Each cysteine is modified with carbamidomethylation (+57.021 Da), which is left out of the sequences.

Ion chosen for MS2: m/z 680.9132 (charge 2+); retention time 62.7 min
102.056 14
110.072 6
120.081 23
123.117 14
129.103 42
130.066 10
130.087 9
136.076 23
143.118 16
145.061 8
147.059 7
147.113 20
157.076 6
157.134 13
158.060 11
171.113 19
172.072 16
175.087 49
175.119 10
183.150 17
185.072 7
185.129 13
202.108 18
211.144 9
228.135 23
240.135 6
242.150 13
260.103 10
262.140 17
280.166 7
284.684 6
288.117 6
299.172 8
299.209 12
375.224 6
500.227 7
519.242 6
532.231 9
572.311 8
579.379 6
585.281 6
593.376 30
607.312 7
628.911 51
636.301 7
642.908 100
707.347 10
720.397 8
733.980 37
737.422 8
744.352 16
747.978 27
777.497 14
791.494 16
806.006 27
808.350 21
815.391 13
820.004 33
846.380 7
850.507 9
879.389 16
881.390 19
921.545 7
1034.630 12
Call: VAGVALLALYKDK (0.98)
Modified residues: none | Chemical formula: C64H109N15O17 | Calculated monoisotopic mass: 1359.8126 Da | Intensity explained: 20% | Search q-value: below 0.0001 | Protein: Ribosomal protein S23, component of cytosolic 80S ribosome and 40S small subunit (Esi_0274_0035, D7FUM9) | Location: 188-200 | Observed mass: 1359.812 Da | Order taken from the database: V1-A2, A5-L6, A8-K11
Ions assigned: 129.10 [y1-H2O], 228.14 [b3], 136.08 [imm Y], 147.11 [y1], 171.11 [b2], 262.14 [y2], 143.12 [a2], 1034.63 [y9], 130.09 [y1-NH3], 850.51 [y7], 737.42 [y6], 720.40 [y6-NH3]

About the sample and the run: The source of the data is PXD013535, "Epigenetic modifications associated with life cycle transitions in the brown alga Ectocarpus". The specimen is from Ectocarpus siliculosus. Experimental condition: strain: Ec32; material: histones from isolated nuclei; extract: acid-extracted histones, SDS-PAGE gel band, protease digest. Digestion protease: trypsin. The fragmentation method was HCD, and the measurements were made on Q Exactive HF-X.